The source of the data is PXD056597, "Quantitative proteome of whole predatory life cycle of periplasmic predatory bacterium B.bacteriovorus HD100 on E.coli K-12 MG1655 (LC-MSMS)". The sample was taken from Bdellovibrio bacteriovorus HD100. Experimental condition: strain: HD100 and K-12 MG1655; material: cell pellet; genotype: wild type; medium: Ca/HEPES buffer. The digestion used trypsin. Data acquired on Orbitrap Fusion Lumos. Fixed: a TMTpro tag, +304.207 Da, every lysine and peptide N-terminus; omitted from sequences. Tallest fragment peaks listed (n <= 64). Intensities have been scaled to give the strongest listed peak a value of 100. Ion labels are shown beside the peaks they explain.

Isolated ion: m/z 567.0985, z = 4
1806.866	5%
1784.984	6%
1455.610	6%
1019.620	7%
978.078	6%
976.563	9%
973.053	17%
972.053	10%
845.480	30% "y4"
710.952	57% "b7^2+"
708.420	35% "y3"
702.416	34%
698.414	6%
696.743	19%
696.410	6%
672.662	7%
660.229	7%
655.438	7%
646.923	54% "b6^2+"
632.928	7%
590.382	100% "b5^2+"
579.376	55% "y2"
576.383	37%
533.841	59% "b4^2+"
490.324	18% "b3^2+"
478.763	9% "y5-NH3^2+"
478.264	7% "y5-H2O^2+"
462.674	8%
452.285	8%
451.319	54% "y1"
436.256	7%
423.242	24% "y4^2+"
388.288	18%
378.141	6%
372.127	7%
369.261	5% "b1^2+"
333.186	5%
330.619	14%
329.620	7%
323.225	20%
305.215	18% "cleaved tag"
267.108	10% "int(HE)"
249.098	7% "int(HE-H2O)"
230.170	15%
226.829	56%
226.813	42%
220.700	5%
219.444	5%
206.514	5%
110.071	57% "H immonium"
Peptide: KIESIIQHEQK 99%
Modifications: only the fixed ones | Chemical formula: C83[13C]21H176N20[15N]6O28 | Error: -1.1 ppm | Bonds covered: 9 of 10 | Species: Bdellovibrio bacteriovorus | Stretches of unproven order: I2-E3